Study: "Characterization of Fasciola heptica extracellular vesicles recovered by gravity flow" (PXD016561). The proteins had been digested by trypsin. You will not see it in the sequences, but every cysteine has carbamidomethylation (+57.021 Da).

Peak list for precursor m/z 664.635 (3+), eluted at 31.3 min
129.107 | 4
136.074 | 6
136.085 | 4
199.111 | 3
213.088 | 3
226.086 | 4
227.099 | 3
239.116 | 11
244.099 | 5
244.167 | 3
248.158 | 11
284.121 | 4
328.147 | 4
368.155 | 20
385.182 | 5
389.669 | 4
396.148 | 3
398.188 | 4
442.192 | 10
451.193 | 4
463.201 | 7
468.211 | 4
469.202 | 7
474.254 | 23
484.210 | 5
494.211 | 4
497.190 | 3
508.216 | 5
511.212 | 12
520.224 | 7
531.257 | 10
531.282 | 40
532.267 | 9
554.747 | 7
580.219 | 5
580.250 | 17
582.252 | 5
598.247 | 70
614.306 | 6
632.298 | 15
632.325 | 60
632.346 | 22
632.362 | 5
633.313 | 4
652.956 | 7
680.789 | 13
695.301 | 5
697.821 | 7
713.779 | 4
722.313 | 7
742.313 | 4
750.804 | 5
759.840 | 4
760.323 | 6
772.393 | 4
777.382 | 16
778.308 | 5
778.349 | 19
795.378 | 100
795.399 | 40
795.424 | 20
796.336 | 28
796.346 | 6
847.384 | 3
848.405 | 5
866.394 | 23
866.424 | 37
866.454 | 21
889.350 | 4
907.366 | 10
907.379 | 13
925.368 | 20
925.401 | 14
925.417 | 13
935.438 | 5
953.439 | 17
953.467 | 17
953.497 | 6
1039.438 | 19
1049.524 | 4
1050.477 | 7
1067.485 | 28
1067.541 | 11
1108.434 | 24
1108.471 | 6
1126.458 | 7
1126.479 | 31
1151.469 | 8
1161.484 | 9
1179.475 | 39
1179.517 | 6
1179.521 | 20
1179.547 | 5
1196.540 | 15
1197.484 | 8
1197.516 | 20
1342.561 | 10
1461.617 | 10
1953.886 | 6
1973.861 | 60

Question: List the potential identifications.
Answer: THETEPTENSAYTGPETK [very high]

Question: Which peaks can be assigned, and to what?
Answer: 248.16 y2, 474.25 y4, 531.28 y5, 632.33 y6, 795.38 y7, 866.42 y8, 953.47 y9, 1067.49 y10, 1196.54 y11, 697.82 y13²⁺, 239.12 b2, 368.16 b3, 469.20 b4, 598.25 b5, 695.30 b6, 796.35 b7, 925.40 b8, 463.20 b8²⁺, 1039.44 b9, 520.22 b9²⁺, 1126.46 b10, 1197.52 b11, 680.79 b12²⁺, 1461.62 b13, 614.31 y6-H2O, 777.38 y7-H2O, 848.41 y8-H2O, 935.44 y9-H2O, 1050.48 y10-NH3, 1179.52 y11-NH3, 451.19 b4-H2O, 778.35 b7-H2O, 389.67 b7-H2O²⁺, 907.38 b8-H2O, 511.21 b9-H2O²⁺, 1108.47 b10-H2O, 1179.48 b11-H2O, 1342.56 b12-H2O, 722.31 b13-H2O²⁺, 750.80 b14-H2O²⁺, 284.12 int GPE, 328.15 int TEP, 442.19 int PTEN, 136.07 immonium Y

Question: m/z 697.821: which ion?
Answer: m/z 697.821 is assigned as y13²⁺, that is, the last 13 residues (PTENSAYTGPETK), charge 2+.

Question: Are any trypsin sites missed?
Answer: Count: 0.